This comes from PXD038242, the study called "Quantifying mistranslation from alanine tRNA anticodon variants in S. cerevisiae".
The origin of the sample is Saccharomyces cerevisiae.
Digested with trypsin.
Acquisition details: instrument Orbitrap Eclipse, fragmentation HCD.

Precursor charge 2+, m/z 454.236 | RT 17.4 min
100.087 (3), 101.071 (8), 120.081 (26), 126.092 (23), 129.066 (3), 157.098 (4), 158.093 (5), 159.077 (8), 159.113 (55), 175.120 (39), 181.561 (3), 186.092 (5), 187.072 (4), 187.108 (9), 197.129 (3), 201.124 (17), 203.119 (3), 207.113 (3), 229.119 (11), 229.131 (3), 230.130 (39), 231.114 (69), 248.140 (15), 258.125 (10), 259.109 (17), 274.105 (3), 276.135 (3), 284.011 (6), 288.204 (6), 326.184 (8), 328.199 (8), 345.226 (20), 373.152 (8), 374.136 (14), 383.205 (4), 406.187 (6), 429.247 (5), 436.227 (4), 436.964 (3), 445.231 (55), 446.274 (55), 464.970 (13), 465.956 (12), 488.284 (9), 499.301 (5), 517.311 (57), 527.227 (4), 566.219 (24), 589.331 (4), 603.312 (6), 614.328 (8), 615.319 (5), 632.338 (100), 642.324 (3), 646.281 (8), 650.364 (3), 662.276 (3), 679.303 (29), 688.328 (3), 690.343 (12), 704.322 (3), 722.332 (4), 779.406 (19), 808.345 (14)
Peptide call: QFDATK(+42.01)R (confidence 0.99)
Formula: C39H62N12O13
Bonds covered: 6 of 6
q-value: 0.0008
Taxon: Saccharomyces cerevisiae
Stretches of unproven order: none
Ion assignments:
100.087 3 unassigned
101.071 8 a1
120.081 26 immonium F
126.092 23 immonium K(ac)-NH3
129.066 3 unassigned
157.098 4 unassigned
158.093 5 y1-NH3
159.077 8 DA-CO internal
159.113 55 unassigned
175.120 39 y1
181.561 3 unassigned
186.092 5 unassigned
187.072 4 DA internal
187.108 9 unassigned
197.129 3 unassigned
201.124 17 unassigned
203.119 3 unassigned
207.113 3 unassigned
229.119 11 unassigned
229.131 3 unassigned
230.130 39 unassigned
231.114 69 unassigned
248.140 15 a2
258.125 10 b2-H2O
259.109 17 b2-NH3
274.105 3 unassigned
276.135 3 b2
284.011 6 unassigned
288.204 6 unassigned
326.184 8 unassigned
328.199 8 y2-NH3
345.226 20 y2
373.152 8 b3-H2O
374.136 14 b3-NH3
383.205 4 unassigned
406.187 6 unassigned
429.247 5 y3-NH3
436.227 4 unassigned
436.964 3 unassigned
445.231 55 p-H2O++
446.274 55 y3
464.970 13 unassigned
465.956 12 unassigned
488.284 9 unassigned
499.301 5 y4-H2O
517.311 57 y4
527.227 4 unassigned
566.219 24 unassigned
589.331 4 unassigned
603.312 6 unassigned
614.328 8 y5-H2O
615.319 5 unassigned
632.338 100 y5
642.324 3 unassigned
646.281 8 unassigned
650.364 3 unassigned
662.276 3 unassigned
679.303 29 unassigned
688.328 3 unassigned
690.343 12 unassigned
704.322 3 unassigned
722.332 4 unassigned
779.406 19 y6
808.345 14 unassigned